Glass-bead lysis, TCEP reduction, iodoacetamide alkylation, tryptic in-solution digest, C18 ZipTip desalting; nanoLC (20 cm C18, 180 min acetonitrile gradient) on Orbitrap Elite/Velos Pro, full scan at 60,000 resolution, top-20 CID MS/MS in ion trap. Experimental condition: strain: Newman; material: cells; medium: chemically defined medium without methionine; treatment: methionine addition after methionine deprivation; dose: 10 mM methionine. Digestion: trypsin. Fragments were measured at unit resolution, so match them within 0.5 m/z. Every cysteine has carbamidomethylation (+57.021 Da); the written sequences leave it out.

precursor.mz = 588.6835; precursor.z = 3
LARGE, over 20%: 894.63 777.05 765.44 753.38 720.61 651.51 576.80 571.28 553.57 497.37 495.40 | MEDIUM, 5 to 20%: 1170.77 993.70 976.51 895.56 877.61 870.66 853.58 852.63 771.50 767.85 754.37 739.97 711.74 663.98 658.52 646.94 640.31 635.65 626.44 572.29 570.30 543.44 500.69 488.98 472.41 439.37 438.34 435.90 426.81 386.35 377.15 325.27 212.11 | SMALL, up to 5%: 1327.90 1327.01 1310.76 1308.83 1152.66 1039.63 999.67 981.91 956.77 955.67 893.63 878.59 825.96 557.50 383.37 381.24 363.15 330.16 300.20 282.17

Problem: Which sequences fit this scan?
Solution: LGTSIVSIVENGVGLLGK[+8.0142]
Confidence: high

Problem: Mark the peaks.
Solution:
- y2, 212.11
- y3, 325.27
- y4, 438.34
- y5, 495.40
- y7, 651.51
- y8, 765.44
- y8++, 383.37
- y9, 894.63
- y10, 993.70
- y10++, 497.37
- y13++, 646.94
- y17++, 825.96
- b5, 472.41
- b6, 571.28
- b7, 658.52
- b8, 771.50
- b9, 870.66
- b9++, 435.90
- b10, 999.67
- b11++, 557.50
- b12, 1170.77
- b13++, 635.65
- b14++, 663.98
- b15++, 720.61
- b16++, 777.05
- y9-NH3, 877.61
- y10-NH3, 976.51
- b7-H2O, 640.31
- b8-H2O, 753.38
- b9-H2O, 852.63
- b9-H2O++, 426.81
- b12-H2O, 1152.66
- b12-H2O++, 576.80
- b13-H2O++, 626.44
- b14-H2O, 1308.83
- b15-H2O++, 711.74
- a6, 543.44
- b6 isotope, 572.29
- b8-H2O isotope, 754.37
- y9-NH3 isotope, 878.59
- y9 isotope, 895.56

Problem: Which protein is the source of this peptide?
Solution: Phenol-soluble modulin beta 1 (NWMN_1084, A0A0H3KCA8), residues 23 to 40.

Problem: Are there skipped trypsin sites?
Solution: Missed cleavages: none.